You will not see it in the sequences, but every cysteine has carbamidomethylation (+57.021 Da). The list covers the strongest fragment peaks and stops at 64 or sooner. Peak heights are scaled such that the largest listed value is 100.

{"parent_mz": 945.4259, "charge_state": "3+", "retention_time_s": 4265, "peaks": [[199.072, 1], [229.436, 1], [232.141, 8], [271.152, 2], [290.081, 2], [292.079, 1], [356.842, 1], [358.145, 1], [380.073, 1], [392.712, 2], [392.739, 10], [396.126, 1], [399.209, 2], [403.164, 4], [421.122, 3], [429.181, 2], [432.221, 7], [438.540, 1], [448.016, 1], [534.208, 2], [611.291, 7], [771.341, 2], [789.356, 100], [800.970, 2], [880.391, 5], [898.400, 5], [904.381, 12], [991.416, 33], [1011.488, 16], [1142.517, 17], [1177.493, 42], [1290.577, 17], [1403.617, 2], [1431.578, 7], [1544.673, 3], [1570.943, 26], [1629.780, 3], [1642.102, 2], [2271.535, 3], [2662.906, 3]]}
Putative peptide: NRQPDEGTIMCELLWSDPMEAEGR 0.99
Modifications: only the fixed ones
Calculated mass: 2833.2469 Da
Share of listed intensity explained: 83%
Cleavages seen: 14 of 23
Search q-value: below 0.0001
Order not shown by the fragments: N1-R2, P4-D5, E6-T8, C11-E12, P18-E20, A21-E22, G23-R24
Peaks accounted for: 232.141 (y2+), 432.221 (y4+), 789.356 (y7+), 904.381 (y8+), 991.416 (y9+), 1177.493 (y10+), 1290.577 (y11+), 271.152 (b2+), 399.209 (b3+), 611.291 (b5+), 898.400 (b8+), 1011.488 (b9+), 1142.517 (b10+), 1431.578 (b12+), 1544.673 (b13+), 771.341 (y7-H2O+), 880.391 (b8-H2O+), 290.081 (internal CE), 292.079 (internal MC), 358.145 (internal PME), 403.164 (internal CEL), 421.122 (internal MCE), 429.181 (internal PMEA), 534.208 (internal IMCE)

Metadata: The sample was sourced from Schistosoma mansoni. Experimental condition: material: esophageal fragment; time: adult, 45 days after mouse infection. Digestion enzyme: trypsin.